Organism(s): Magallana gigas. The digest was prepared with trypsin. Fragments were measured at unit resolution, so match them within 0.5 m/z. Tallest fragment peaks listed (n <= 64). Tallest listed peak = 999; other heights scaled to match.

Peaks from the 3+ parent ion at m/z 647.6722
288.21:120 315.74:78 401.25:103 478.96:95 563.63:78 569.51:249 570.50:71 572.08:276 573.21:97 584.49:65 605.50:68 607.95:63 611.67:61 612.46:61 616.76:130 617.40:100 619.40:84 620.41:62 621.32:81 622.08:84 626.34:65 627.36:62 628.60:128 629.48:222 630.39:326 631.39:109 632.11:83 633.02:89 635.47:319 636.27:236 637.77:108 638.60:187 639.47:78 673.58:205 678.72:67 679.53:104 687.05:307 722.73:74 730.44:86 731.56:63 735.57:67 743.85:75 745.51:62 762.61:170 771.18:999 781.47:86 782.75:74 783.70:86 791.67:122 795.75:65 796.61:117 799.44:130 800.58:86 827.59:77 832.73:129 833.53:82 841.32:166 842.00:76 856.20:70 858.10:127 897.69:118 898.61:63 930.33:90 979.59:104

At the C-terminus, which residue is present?
Residue: lysine (K).

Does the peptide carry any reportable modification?
Yes. Modification list: carbamidomethylation on C11.

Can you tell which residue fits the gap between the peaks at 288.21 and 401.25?
Subtraction gives 113.04, which matches the residue mass of leucine or isoleucine (L/I) (113.08).

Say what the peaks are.
569.51 (y(5)) | 796.61 (y(7) +NL) | 478.96 (y(8)++ +C(+57.02)) | 572.08 (y(10)++ +GE) | 628.60 (y(11)++ +L) | 722.73 (y(13)++ +ST) | 771.18 (y(14)++ +P) | 827.59 (y(15)++ +L) | 288.21 (b(3) +DGD) | 401.25 (b(4) +L) | 799.44 (b(8)) | 630.39 (b(12)++) | 687.05 (b(13)++ +L) | 735.57 (b(14)++ +P) | 781.47 (b(8)-H2O) | 570.50 (y(5) 13C) | 800.58 (b(8) 13C)

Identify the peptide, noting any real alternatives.
DGDLPSTLGEC(+57.02)NLPIVLK 99%

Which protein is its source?
Tyrosine-protein kinase receptor (CGI_10020838, K1R4P4), residues 2911 to 2928; number of other genes with the same peptide: 1.